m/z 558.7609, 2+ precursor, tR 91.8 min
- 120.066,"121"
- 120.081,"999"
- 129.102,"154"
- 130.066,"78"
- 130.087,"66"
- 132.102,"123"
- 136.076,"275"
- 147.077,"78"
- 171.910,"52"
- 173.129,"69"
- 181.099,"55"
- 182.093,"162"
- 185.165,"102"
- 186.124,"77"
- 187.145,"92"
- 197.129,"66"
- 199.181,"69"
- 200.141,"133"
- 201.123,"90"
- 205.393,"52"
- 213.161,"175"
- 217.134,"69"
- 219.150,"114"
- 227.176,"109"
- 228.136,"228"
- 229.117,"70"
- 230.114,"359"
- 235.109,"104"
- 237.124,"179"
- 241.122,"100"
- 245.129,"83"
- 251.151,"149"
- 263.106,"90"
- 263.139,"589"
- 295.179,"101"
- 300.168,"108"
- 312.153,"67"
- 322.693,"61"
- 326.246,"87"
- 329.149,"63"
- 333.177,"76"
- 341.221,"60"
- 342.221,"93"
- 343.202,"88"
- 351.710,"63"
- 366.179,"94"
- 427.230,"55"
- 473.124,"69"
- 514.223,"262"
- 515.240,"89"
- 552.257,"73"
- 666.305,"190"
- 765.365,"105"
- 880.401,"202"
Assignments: 237.124 y2 | 251.151 b2 | 366.179 b3 | 552.257 b4 | 666.305 b5 | 765.365 b6 | 880.401 b7 | 329.149 NVD internal | 120.081 imm F
Plausible peptides: {"LHDWNVDFA": "very high, 99%"}
PTMs: none | Formula: C52H69N13O15 | Calculated monoisotopic mass: 1115.5036 Da | Cleavages seen: 6 of 8 | Source protein: Kynureninase (kynu, A0A0R4IQY2) | Taxon: Danio rerio | Precursor neutral mass: 1115.507 Da

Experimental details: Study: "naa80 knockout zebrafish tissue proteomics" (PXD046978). Sample organism: Danio rerio. Experimental condition: material: gut; genotype: wild type. Protein digestion was performed with trypsin. Acquired on Orbitrap Exploris 480 with HCD.